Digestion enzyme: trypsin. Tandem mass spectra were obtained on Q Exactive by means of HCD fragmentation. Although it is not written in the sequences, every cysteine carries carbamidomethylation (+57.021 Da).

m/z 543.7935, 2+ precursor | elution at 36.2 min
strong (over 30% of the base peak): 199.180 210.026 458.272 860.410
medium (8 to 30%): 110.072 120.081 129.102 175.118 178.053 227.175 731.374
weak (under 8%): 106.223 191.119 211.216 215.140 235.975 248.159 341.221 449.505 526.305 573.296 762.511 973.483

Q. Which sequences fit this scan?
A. LLESADPSVR (99%)

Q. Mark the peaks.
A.
y1: 175.118
a2: 199.180
b2: 227.175
y4: 458.272
y5: 573.296
y7: 731.374
y8: 860.410
y9: 973.483

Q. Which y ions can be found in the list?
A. y1, y4, y5, y7, y8 and y9.

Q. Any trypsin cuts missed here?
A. Zero missed sites.